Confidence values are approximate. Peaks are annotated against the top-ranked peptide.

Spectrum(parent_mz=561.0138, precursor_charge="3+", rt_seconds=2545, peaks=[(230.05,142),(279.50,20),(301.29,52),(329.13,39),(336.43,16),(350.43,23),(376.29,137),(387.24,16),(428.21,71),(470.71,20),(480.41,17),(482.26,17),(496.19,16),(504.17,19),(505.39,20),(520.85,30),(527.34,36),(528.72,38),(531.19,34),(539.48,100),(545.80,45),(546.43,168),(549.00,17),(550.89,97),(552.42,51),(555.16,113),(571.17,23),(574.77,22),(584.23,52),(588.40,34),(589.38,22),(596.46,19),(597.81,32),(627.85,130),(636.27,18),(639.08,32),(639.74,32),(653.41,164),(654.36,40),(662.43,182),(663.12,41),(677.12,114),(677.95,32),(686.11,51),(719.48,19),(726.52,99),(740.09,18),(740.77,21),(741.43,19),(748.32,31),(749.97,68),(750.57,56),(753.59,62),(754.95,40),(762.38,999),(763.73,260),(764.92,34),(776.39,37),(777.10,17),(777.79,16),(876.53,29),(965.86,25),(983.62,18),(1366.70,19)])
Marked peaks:
376.29: y1 +K(tmt)
350.43: y4 2+ +TAE(na)
470.71: y6 2+ +QL
571.17: y8 2+ +SL
627.85: y9 2+ +I
677.12: y10 2+ +V
329.13: b1 +(tmt)-V
428.21: b2 +V
741.43: b5 +ISL
653.41: b10 2+
301.29: a1
555.16: parent-H2O 3+
Candidates:
1) (tmt)-VVISLQLTAEK(tmt) with a sodium ion in place of a proton (+21.982 Da); the site is not settled - weak, 40%
Measured neutral mass: 1680.020 Da

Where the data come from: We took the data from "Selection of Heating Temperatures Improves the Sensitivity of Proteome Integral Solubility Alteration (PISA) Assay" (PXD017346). The biological material was derived from Homo sapiens. Experimental condition: material: cell line lysate. The peptides come from proteins digested with trypsin. The fragmentation method was CID, and the measurements were made on Orbitrap Fusion. Fragments were measured at unit resolution, so match them within 0.5 m/z.